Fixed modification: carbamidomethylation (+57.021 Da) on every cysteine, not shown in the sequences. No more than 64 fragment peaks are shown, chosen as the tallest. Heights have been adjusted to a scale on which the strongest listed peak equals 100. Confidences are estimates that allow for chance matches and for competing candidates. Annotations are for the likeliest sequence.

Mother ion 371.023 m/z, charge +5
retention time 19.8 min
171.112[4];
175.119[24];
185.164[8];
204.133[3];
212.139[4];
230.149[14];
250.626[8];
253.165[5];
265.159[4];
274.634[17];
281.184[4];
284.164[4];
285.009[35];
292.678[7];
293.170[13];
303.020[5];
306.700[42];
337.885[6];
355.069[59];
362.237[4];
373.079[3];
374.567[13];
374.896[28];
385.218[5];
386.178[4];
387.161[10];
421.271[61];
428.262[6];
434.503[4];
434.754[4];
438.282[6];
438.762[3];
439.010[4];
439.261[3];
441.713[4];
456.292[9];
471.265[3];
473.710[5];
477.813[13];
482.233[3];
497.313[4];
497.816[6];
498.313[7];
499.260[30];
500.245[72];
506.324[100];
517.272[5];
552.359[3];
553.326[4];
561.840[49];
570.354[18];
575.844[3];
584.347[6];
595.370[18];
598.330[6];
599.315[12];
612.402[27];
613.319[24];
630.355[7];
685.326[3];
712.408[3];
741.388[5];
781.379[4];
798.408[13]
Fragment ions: internal-GI = 171.112, y1 = 175.119, a2 = 185.164, internal-TK-H2O = 212.139, internal-TK = 230.149, y7+++ = 281.184, y5++ = 306.700, y9+++ = 337.885, y6-NH3++ = 362.237, internal-LRD = 385.218, internal-RDN(deam) = 387.161, y7++ = 421.271, internal-PAIR = 438.282, y8++ = 477.813, y9-H2O++ = 497.313, y9-NH3++ = 497.816, y4-NH3 = 498.313, internal-LRDN(deam) = 500.245, y9++ = 506.324, y10-NH3++ = 561.840, y10++ = 570.354, y5-NH3 = 595.370, b5 = 599.315
Sequences that fit:
1. VLRDN(deam)IQGITKPAIRR, high
Molecular formula: C80H143N27O23; Bond coverage: 7 of 15; Observed mass: 1850.079 Da

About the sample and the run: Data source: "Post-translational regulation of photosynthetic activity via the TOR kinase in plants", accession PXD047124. The origin of the sample is Nicotiana benthamiana. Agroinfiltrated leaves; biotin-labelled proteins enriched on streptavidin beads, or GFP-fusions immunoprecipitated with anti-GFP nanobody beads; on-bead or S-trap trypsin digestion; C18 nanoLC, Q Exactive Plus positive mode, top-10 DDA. Experimental condition: material: leaf; treatment: vehicle (DMSO). Protein cleavage by trypsin. MS/MS fragmentation: HCD.